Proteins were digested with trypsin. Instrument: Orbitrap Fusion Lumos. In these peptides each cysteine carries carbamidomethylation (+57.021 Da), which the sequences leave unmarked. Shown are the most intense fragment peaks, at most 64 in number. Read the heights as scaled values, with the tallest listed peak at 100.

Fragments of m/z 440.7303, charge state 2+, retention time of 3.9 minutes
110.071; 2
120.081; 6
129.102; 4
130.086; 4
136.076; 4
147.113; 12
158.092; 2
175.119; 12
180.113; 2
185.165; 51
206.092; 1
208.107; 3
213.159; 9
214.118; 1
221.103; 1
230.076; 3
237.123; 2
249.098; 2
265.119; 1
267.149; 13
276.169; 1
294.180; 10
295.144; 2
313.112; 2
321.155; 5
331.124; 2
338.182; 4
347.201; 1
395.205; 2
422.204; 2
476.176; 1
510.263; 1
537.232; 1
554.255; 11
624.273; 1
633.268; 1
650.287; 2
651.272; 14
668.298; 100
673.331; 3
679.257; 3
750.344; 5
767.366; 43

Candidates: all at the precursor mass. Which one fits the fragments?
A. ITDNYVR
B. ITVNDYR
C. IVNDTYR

(C)

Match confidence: 0.98
What each peak is:
m/z 136.076: immonium Y
m/z 158.092: y1-NH3
m/z 175.119: y1
m/z 185.165: a2
m/z 213.159: b2
m/z 214.118: int. VN
m/z 230.076: int. ND
m/z 237.123: int. TY-CO
m/z 265.119: int. TY
m/z 313.112: int. NDT-H2O
m/z 321.155: y2-NH3
m/z 331.124: int. NDT
m/z 338.182: y2
m/z 422.204: y3-NH3
m/z 537.232: y4-NH3
m/z 554.255: y4
m/z 650.287: y5-H2O
m/z 651.272: y5-NH3
m/z 668.298: y5
m/z 750.344: y6-NH3
m/z 767.366: y6